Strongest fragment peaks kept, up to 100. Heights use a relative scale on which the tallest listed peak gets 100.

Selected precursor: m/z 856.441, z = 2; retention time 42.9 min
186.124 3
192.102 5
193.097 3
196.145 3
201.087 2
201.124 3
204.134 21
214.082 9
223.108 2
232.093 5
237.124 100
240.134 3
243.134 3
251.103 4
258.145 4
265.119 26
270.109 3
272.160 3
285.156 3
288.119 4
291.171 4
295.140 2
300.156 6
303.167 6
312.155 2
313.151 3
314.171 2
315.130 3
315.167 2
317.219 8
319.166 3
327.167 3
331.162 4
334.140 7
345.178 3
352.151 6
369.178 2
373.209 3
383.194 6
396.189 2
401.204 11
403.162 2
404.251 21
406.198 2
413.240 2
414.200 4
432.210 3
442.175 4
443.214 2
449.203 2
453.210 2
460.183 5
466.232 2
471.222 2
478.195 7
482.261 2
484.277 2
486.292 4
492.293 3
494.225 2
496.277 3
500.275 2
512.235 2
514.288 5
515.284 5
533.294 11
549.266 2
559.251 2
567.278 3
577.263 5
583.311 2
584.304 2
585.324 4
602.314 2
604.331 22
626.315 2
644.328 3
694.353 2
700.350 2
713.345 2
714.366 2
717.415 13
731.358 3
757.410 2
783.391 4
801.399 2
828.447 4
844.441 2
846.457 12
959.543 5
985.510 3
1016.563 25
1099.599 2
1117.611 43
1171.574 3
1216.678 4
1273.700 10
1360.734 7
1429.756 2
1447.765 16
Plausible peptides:
1. TYSSGVTGLEIAESIGK, confident, 99%
Modifications: none
Formula: C74H122N18O28
Calculated mass: 1710.8676 Da
Explained intensity: 76%
Backbone bonds with an ion: 14 of 16
Species: Chlorobaculum tepidum
Fragment matches: 237.124: a2; 1117.611: y11; 265.119: b2; 1016.563: y10; 604.331: y6; 204.134: y2; 404.251: y4; 1447.765: y15; 717.415: y7; 846.457: y8; 401.204: internal TGLE; 533.294: y5; 1273.700: y13; 214.082: internal SSG-H2O; 317.219: y3; 1360.734: y14; 478.195: b5-H2O; 334.140: b3-H2O; 300.156: internal GLE; 352.151: b3; 232.093: internal SSG; 959.543: y9; 577.263: b6-H2O; 515.284: y5-H2O; 1216.678: y12; 288.119: internal AES; 331.162: internal SSGV; 258.145: internal GVT; 251.103: internal YS; 828.447: y8-H2O; 201.124: internal VT; 243.134: internal LE; 272.160: internal TGL; 186.124: y2-H2O; 240.134: internal GVT-H2O; 270.109: internal AES-H2O; 345.178: internal SGVT; 413.240: internal GLEI; 201.087: internal AE; 314.171: internal EIA; 1099.599: y11-H2O; 500.275: y10-NH3(2+); 443.214: internal EIAE; 223.108: internal YS-CO; 315.167: internal GVTG; 1429.756: y15-H2O

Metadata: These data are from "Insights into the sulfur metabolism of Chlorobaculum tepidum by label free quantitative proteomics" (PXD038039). The sample is from Chlorobaculum tepidum TLS. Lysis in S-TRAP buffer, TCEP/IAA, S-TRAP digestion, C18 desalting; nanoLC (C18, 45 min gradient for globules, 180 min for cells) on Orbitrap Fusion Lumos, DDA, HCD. Conditions of this sample: material: extracellular sulfur globules; time: 40 hours post incubation. Peptides were produced with trypsin as the protease. Fragmentation method: HCD.